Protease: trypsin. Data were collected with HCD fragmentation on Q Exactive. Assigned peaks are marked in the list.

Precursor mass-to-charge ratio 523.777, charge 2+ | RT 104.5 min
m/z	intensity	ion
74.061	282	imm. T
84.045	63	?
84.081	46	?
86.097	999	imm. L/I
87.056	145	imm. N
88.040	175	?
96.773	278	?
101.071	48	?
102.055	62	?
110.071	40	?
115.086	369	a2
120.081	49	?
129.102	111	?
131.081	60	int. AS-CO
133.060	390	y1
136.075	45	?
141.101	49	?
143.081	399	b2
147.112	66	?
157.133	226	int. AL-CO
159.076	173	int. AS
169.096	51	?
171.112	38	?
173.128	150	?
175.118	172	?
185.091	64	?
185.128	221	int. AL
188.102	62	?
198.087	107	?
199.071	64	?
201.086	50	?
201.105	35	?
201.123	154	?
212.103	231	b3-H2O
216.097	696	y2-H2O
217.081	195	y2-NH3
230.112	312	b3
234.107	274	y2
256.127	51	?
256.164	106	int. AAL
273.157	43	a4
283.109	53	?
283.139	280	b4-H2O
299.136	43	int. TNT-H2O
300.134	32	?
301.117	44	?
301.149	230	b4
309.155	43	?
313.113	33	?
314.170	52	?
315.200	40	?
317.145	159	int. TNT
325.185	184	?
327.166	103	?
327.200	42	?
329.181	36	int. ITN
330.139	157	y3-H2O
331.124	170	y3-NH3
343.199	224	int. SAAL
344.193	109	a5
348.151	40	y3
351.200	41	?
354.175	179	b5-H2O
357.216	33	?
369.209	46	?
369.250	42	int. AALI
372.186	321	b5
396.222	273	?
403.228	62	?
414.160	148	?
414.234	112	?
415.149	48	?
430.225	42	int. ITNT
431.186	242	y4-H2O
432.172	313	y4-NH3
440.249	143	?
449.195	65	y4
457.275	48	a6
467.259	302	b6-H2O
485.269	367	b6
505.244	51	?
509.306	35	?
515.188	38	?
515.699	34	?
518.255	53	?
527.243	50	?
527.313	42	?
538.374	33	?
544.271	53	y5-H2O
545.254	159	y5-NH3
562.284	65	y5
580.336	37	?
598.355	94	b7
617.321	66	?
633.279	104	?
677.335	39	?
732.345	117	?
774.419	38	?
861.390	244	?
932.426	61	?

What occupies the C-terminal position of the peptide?
It is asparagine (N).

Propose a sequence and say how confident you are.
AASAALITNTN (very high)

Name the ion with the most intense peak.
m/z 86.097 corresponds to imm. L/I, i.e. the immonium ion of leucine or isoleucine.

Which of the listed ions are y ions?
y1, y2, y3, y4 and y5.

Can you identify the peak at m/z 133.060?
m/z 133.060 is identified as y1, representing the last residue (N), charge 1+.

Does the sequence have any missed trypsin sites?
No, none.